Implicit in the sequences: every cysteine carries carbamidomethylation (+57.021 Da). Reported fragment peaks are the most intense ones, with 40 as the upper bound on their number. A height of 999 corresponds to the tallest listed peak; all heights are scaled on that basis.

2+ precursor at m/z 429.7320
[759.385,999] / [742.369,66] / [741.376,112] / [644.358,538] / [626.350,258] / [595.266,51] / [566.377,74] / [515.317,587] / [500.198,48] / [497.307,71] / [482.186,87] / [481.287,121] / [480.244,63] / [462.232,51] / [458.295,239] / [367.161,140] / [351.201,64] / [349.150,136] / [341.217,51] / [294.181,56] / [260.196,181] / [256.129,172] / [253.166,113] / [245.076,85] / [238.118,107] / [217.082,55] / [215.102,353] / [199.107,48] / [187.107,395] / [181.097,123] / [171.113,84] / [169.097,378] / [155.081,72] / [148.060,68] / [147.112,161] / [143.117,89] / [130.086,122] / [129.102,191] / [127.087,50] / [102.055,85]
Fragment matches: Imm-E = 102.055 | internal GP-CO = 127.087 | y(1)-H2O = 129.102 | y(1)-NH3 = 130.086 | y(1) = 147.112 | internal GP = 155.081 | internal PT-CO = 171.113 | internal PT-H2O = 181.097 | a(2) = 187.107 | internal PT = 199.107 | b(2) = 215.102 | internal DE-CO = 217.082 | internal GPT-H2O = 238.118 | internal DE = 245.076 | internal GPT = 256.129 | y(2) = 260.196 | y(4) = 458.295 | y(5)-H2O = 497.307 | y(5) = 515.317 | y(6)-H2O = 626.350 | y(6) = 644.358 | y(7)-H2O = 741.376 | y(7) = 759.385
Best match: VDEGPTLK (confidence 0.99)
Formula: C37H63N9O14
Calculated monoisotopic mass: 857.4494 Da
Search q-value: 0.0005
Protein match: Large ribosomal subunit protein uL22 (rplV, P42060)
Position in protein: 76-83
Organism: Bacillus subtilis
Measured neutral mass: 857.449 Da
Termini: one end was not made by the enzyme

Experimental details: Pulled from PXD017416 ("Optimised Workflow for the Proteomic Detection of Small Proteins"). Source organism: Bacillus subtilis subsp. subtilis str. 168. Recorded for this sample: strain: 168 trp+; material: cells (intracellular proteins); extract: Lys-C digest; method: Q Exactive, HCD. MS2 fragmentation method: HCD.